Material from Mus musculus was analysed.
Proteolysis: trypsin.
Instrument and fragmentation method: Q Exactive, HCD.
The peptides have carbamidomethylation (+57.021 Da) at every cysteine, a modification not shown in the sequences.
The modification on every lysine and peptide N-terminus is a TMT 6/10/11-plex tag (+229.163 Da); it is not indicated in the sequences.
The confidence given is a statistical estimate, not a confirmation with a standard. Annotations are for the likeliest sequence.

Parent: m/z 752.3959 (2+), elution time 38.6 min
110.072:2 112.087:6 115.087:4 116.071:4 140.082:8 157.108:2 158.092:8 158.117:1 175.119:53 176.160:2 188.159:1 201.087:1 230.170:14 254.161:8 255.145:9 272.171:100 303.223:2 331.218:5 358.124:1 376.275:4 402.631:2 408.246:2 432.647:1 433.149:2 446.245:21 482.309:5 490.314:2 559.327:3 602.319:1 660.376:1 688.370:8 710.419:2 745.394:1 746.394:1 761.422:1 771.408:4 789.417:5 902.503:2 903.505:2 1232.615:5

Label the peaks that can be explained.
175.119,y(1)
272.171,y(2)
331.218,b(1)
446.245,b(2)
559.327,b(3)
688.370,b(4)
789.417,b(5)
902.503,b(6)
1232.615,b(9)
157.108,y(1)-H2O
158.092,y(1)-NH3
254.161,y(2)-H2O
255.145,y(2)-NH3
771.408,b(5)-H2O
303.223,a(1)
660.376,a(4)
761.422,a(5)
112.087,Imm-R-NH3
230.170,whole tag
903.505,b(6) M+1

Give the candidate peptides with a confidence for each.
TDLQ[Deamidated]TITNDPR
Estimated confidence: very strong, 99%

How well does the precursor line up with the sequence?
Expected m/z 752.3962; deviation -0.5 ppm.

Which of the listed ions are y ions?
y1 and y2.

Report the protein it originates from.
Collagen alpha-3(VI) chain (Col6a3, E9PWQ3), residues 1578 to 1588.

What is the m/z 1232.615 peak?
m/z 1232.615 represents b(9), namely the first 9 residues (TDLQTITND), charge 1+.